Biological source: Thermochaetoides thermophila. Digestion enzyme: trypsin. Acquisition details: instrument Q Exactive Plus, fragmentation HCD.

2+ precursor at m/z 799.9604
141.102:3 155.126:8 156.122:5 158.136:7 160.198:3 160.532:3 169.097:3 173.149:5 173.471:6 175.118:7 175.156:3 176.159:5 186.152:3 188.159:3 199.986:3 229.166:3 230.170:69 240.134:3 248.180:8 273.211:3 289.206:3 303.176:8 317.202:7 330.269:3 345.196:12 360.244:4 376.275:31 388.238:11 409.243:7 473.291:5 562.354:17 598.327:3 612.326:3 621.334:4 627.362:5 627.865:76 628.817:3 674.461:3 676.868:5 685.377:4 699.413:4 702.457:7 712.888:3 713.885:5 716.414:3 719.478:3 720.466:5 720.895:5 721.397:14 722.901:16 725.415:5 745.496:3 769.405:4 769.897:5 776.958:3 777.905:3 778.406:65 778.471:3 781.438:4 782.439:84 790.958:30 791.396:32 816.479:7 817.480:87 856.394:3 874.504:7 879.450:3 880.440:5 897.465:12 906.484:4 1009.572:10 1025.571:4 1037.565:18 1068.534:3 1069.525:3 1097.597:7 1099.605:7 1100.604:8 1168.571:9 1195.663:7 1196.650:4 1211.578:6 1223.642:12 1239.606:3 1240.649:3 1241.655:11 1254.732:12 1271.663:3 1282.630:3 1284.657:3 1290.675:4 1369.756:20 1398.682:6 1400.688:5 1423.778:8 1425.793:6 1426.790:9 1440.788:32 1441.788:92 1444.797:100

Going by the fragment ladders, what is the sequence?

With m/z 799.9604 and charge 2+, the precursor has a neutral mass of 1597.906 Da.

y series, C-terminal residue first, counted from water plus a proton (19.018):
y1 376.275: +357.257 = K(+229.16)
y2 562.354: +186.079 = W
y3 725.415: +163.061 = Y
y4 782.439: +57.024 = G
y5 897.465: +115.026 = D
y6 1254.732: +357.267 = K(+229.16)
MH+ - last y ion: 344.18 = D with the terminal +229.16

Here is the b series, read from the N-terminus and starting from a proton (1.007):
b1 345.196: +344.189 = D with the terminal +229.16
b2 702.457: +357.261 = K(+229.16)
b3 817.480: +115.023 = D
b4 874.504: +57.024 = G
b5 1037.565: +163.061 = Y
b6 1223.642: +186.077 = W
Mass difference, last b ion to MH+ minus H2O: 357.26 = K(+229.16)

Sequence matched: (+229.16)-DK(+229.16)DGYWK(+229.16) (theoretical mass 1597.907 Da).

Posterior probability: 99%
Annotated peaks: 376.275 = y(1); 562.354 = y(2); 725.415 = y(3); 782.439 = y(4); 897.465 = y(5); 1254.732 = y(6); 627.865 = y(6)^2+; 345.196 = b(1); 702.457 = b(2); 817.480 = b(3); 874.504 = b(4); 1037.565 = b(5); 1223.642 = b(6); 612.326 = b(6)^2+; 879.450 = y(5)-H2O; 880.440 = y(5)-NH3; 317.202 = a(1); 674.461 = a(2); 1009.572 = a(5); 790.958 = p-H2O^2+; 230.170 = cleaved tag